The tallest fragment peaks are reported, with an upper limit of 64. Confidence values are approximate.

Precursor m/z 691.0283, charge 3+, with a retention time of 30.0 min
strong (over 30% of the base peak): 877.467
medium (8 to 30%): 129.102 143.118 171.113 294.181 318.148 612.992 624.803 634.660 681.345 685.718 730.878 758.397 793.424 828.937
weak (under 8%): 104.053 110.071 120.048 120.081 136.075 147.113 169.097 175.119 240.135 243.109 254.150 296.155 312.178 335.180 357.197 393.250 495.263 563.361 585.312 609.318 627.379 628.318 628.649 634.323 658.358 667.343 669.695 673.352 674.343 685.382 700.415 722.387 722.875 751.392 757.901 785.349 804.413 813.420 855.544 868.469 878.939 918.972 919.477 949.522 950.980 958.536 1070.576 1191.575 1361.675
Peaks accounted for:
M immonium: 104.053
H immonium: 110.071
F immonium: 120.081
y1-H2O: 129.102
a2: 143.118
y1: 147.113
internal PA: 169.097
b2: 171.113
internal PAA: 240.135
b3-CH4SO: 254.150
y2: 294.181
b3: 318.148
y3: 393.250
y5: 563.361
y16^3: 585.312
b7: 628.318
y17^3: 634.323
y17^3 iso1: 634.660
prec-CH4SO^3: 669.695
y6: 700.415
y12^2: 722.387
y13^2: 757.901
y13^2 iso1: 758.397
y14^2: 793.424
y15^2: 828.937
y16-H2O^2: 868.469
y16^2: 877.467
y17^2: 950.980
Proposed peptides:
#1 GLM[Oxidation]PAAAEESLREHGIVFK (99%)
PTMs: oxidation on M3
Formula: C91H147N25O28S
Precursor error: +3.0 ppm
Intensity explained: 62%
Bond coverage: 11 of 18
Species: Akkermansia muciniphila

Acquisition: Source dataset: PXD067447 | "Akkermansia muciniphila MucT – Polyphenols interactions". Sampled organism(s): Akkermansia muciniphila ATCC BAA-835. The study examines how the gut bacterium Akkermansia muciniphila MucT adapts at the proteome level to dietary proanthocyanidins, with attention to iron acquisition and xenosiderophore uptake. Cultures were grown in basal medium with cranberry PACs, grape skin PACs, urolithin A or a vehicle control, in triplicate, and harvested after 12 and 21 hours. Sample conditions: strain: MucT (ATCC BAA-835); material: cells; medium: basal medium; treatment: vehicle control; time: 12 h. Proteolysis was carried out with trypsin. Recorded with HCD fragmentation (instrument: Orbitrap Exploris 480).